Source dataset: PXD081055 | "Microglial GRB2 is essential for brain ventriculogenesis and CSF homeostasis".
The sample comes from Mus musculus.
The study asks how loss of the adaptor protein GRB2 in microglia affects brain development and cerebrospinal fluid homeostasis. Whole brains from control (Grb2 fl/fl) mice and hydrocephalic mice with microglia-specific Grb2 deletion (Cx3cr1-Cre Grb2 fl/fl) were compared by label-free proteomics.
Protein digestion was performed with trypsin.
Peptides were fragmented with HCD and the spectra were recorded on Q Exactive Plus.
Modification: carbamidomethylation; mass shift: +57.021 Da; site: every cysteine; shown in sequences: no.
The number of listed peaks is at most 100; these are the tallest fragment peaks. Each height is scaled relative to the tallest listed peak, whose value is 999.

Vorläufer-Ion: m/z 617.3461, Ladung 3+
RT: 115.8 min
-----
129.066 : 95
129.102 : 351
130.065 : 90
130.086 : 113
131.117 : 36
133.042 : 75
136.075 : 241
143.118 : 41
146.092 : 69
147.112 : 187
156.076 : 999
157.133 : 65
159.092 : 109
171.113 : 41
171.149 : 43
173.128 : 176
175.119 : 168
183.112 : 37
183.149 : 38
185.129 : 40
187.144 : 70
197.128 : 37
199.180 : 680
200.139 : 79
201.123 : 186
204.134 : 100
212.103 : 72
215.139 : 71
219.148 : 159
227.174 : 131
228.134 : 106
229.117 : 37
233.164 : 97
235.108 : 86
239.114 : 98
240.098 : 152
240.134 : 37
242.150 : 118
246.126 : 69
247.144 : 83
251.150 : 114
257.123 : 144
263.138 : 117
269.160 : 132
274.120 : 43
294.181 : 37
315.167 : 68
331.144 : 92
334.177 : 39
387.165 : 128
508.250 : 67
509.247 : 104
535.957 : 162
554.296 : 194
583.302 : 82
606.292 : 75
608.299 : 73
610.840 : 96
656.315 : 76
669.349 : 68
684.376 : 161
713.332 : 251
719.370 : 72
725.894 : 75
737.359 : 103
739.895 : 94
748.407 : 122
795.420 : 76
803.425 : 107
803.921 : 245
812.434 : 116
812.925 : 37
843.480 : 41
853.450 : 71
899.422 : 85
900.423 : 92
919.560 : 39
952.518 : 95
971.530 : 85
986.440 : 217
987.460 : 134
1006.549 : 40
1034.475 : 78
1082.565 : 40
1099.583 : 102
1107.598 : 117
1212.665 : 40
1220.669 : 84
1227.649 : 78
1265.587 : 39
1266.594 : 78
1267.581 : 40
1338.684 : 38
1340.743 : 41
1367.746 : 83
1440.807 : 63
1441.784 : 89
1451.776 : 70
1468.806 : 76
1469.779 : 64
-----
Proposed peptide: LIQQFLTLRPDQQLH, 99%
Calculated monoisotopic mass: 1849.0210 Da
Error: -2.5 ppm
Explained intensity: 35%
Bond coverage: 10 of 14
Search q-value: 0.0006
Protein match: Phosphatidate cytidylyltransferase 2 (Cds2, Q99L43)
Position in protein: 408-422
Species: Mus musculus
Peptide ends: one end was not made by the enzyme
Order taken from the database: L8-R9, P10-D11
Assignments: 156.076: y1 | 199.180: a2 | 803.921: y13-NH3(2+) | 554.296: y9(2+) | 684.376: y11(2+) | 269.160: y2 | 227.174: b2 | 748.407: y12(2+) | 263.138: y4(2+) | 1107.598: y9 | 812.434: y13(2+) | 251.150: y2-H2O | 803.425: y13-H2O(2+) | 737.359: y6 | 610.840: y10(2+) | 739.895: y12-NH3(2+) | 1220.669: y10 | 1367.746: y11 | 508.250: y4-NH3 | 1006.549: y8